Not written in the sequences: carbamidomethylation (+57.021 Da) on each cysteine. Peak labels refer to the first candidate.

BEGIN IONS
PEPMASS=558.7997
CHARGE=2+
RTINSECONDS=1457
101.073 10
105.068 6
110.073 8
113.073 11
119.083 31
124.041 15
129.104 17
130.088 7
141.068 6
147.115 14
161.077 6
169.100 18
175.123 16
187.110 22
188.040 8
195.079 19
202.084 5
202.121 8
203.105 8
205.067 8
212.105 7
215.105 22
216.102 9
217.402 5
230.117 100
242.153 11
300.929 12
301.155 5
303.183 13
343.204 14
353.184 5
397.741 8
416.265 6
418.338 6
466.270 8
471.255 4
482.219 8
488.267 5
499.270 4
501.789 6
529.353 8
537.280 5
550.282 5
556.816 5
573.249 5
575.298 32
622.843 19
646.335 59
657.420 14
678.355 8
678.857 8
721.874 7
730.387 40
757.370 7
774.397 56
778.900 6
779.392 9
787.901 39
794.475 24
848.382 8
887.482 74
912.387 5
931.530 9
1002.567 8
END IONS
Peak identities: 230.12 = b2; 887.48 = y8; 646.34 = y6; 774.40 = y7; 575.30 = y5; 175.12 = y1; 343.20 = b3; 303.18 = y2; 242.15 = int. QL; 101.07 = immonium Q; 202.12 = a2; 757.37 = y7-NH3; 212.11 = b2-H2O; 488.27 = y4; 550.28 = parent-NH3++; 499.27 = y9-H2O++
Top candidate: TQLQASANQR
Conf.: high
Modifications: none
Molecular formula: C44H77N17O17
Monoisotopic mass: 1115.5683 Da
Precursor mass error: +14.8 ppm
Cleavages seen: 7 of 9
Protein's organism: Carnobacterium maltaromaticum
Stretches of unproven order: T1-Q2, A7-N8
Apparently also in the isolation window: VDSQNQAHHQLIQR, charge 3, m/z 558.63; its peaks: 215.11 = b2; 416.27 = y3; 529.35 = y4; 794.48 = y6; 931.53 = y7; 1002.57 = y8

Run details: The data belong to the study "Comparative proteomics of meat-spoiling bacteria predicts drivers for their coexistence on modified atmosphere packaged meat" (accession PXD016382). Recorded for this sample: material: bacterial cells; medium: meat simulation medium; time: exponential growth phase. Proteolysis: trypsin. The spectra come from Q Exactive HF-X, and fragmentation was by HCD.